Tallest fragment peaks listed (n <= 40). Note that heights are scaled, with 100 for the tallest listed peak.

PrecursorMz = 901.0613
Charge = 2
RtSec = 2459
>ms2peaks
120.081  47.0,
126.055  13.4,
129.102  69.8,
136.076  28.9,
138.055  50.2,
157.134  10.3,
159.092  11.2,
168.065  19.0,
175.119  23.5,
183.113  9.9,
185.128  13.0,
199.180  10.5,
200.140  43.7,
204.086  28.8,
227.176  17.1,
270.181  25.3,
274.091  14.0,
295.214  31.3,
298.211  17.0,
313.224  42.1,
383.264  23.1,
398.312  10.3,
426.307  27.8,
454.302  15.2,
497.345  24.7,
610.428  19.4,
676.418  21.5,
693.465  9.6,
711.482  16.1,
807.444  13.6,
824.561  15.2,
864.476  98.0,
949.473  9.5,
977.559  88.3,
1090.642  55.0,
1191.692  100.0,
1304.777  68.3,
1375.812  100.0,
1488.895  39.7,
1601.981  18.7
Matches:
* AKLIALTLLGMGLALFR [near certain, 99%]
PTMs: none
Molecular formula: C85H149N21O19S
Intensity explained: 75%
Bond coverage: 10 of 16
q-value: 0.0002
Protein match: Serum paraoxonase/arylesterase 1 (PON1, P27169)
Organism: Homo sapiens
Observed mass: 1800.108 Da
Explained peaks: 175.119: y1 | 676.418: y6 | 864.476: y8 | 977.559: y9 | 1090.642: y10 | 1191.692: y11 | 1304.777: y12 | 1375.812: y13 | 1488.895: y14 | 1601.981: y15 | 200.140: b2 | 313.224: b3 | 426.307: b4 | 497.345: b5 | 610.428: b6 | 711.482: b7 | 824.561: b8 | 183.113: b2-NH3 | 295.214: b3-H2O | 693.465: b7-H2O | 398.312: a4 | 157.134: int IA-CO | 185.128: int IA | 199.180: int LI-CO | 227.176: int LI | 298.211: int LIA | 120.081: imm. F

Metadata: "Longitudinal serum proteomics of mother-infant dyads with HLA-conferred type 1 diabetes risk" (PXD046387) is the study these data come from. The specimen is from Homo sapiens. Conditions of this sample: material: serum; clinical group: HLA-conferred type 1 diabetes risk; time: time of delivery. Cleavage enzyme: trypsin. The mass spectrometer used was Q Exactive HF, with HCD as the fragmentation method.